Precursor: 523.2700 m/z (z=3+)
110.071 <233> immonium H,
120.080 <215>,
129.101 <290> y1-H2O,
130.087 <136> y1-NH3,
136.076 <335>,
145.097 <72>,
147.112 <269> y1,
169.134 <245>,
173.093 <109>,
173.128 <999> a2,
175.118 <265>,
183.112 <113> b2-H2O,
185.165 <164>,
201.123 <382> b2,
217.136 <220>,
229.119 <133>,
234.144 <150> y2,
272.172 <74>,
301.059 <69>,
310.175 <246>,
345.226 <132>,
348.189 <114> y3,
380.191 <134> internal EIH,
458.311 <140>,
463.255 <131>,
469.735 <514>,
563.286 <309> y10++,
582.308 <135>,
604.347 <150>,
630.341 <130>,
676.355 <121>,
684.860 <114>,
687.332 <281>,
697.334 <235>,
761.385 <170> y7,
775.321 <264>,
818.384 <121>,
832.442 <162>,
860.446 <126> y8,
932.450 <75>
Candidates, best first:
  SLEIHQVDANLNSK (90%)
Modified residues: none | Molecular formula: C66H110N20O24 | Monoisotopic mass: 1566.8002 Da | Precursor error: -7.7 ppm | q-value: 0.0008 | Protein: Factor arrest protein 8 (FAR8, Q05040) | Location: 216-229 | Species: Saccharomyces cerevisiae | Observed mass: 1566.788 Da

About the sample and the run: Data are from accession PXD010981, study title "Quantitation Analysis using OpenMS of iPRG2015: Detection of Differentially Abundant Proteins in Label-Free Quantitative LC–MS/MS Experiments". This one is from Saccharomyces cerevisiae. Conditions of this sample: strain: S288c (ATCC 204508); material: tryptic digest of whole cells with spiked-in protein digests; spike-in mixture: sample 1. Digest: trypsin. Fragmentation by HCD; spectra measured on Q Exactive.